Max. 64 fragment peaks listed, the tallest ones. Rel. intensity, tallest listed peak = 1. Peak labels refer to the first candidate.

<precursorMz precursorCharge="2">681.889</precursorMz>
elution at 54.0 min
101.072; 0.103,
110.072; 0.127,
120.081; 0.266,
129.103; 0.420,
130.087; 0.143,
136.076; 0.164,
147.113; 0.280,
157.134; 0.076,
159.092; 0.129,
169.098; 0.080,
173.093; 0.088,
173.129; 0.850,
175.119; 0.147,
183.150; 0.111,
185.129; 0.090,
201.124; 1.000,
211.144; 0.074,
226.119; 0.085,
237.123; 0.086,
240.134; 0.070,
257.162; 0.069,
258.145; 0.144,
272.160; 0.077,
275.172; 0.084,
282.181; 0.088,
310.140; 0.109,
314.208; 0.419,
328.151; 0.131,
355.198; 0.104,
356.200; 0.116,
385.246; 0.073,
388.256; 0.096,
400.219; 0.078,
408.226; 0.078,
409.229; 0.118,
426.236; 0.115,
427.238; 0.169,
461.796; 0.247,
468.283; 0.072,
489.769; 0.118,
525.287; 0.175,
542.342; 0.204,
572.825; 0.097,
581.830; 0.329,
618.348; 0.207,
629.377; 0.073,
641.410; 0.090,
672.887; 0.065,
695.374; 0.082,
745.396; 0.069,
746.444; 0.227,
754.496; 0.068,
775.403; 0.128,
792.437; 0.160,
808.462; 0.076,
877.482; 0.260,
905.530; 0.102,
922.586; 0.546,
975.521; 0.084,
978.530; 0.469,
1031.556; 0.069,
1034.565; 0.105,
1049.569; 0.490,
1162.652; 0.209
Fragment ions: 201.124 (b2); 173.129 (a2); 1049.569 (y9); 978.530 (y8); 129.103 (y1-H2O); 314.208 (b3); 581.830 (y10²⁺); 147.113 (y1); 877.482 (y7); 746.444 (y6); 1162.652 (y10); 618.348 (y5); 525.287 (y9²⁺); 258.145 (y2-NH3); 130.087 (y1-NH3); 489.769 (y8²⁺); 101.072 (Q immonium); 572.825 (y10-H2O²⁺); 388.256 (y3); 185.129 (int LA); 173.093 (int AT); 275.172 (y2); 975.521 (b9); 157.134 (int LA-CO); 385.246 (b4); 468.283 (b5-H2O); 257.162 (y2-H2O); 1031.556 (y9-H2O); 672.887 (prec-H2O²⁺)
Plausible peptides:
1. SLLATMKTELQK (prob. 0.99)
Mods: none; Cleavages seen: 9 of 11; Organism: Homo sapiens; Observed mass: 1361.763 Da; Residues whose order the peaks leave open: S1-L2, T8-E9

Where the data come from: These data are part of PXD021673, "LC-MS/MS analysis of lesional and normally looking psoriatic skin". Sample origin: Homo sapiens. The protease used was trypsin. Instrument: Q Exactive, HCD.